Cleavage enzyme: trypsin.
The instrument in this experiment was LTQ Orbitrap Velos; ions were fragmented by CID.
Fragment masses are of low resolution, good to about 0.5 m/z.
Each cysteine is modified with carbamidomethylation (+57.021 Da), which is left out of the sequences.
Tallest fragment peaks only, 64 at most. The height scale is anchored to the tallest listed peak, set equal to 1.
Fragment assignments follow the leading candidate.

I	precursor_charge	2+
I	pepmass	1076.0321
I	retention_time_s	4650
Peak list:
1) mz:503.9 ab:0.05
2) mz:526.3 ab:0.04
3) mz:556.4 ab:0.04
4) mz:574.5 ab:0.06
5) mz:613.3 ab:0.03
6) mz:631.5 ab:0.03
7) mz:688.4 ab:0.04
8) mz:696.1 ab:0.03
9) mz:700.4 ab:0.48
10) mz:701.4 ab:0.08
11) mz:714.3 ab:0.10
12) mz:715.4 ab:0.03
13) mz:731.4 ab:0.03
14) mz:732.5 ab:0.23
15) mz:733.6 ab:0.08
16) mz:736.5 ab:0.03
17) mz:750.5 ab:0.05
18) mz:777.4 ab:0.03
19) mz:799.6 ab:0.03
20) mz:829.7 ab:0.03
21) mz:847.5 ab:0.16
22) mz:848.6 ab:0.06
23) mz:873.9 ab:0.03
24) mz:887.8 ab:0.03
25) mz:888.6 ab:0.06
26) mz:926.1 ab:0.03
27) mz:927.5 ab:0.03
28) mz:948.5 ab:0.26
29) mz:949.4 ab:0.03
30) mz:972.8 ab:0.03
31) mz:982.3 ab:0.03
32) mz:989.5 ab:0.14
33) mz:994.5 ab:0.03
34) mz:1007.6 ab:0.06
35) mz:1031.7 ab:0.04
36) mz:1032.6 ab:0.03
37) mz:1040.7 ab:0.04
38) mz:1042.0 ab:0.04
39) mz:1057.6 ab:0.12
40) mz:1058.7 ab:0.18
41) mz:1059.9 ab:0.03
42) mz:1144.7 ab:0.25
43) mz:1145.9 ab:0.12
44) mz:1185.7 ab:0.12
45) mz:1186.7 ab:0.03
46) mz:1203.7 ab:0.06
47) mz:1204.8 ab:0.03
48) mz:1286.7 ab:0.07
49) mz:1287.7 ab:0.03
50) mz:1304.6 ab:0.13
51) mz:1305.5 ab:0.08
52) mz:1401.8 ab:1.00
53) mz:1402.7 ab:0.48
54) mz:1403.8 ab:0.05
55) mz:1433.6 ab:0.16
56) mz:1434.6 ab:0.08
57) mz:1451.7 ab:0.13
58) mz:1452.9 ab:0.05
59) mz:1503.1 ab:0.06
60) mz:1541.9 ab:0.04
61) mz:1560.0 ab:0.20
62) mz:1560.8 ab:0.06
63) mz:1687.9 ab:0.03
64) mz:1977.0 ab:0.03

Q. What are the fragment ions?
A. y6 (700.4), y7 (847.5), y8 (948.5), y10 (1144.7), y12 (1401.8), y14 (1560.0), y16 (1687.9), y20++ (1040.7), b9 (750.5), b11 (1007.6), b15 (1451.7), b20 (1977.0), y14-H2O (1541.9), b8-H2O (631.5), b9-H2O (732.5), b11-H2O (989.5), b15-H2O (1433.6), b14 or y11 (1304.6), b9-H2O isotope (733.6), y7 isotope (848.6), y8 isotope (949.4), y12 isotope (1402.7), b15-H2O isotope (1434.6), b15 isotope (1452.9)

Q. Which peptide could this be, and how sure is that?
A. ATGFSGAGTPCPVTFPTEVVR - 0.99

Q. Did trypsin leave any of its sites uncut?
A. It has none.

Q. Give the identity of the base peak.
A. At m/z 1401.8: y12, corresponding to the last 12 residues (PCPVTFPTEVVR), charge 1+.

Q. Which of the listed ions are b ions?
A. b9, b11, b15 and b20.

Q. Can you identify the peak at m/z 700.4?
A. The ion observed at m/z 700.4 is y6. It represents the last 6 residues (PTEVVR), charge 1+.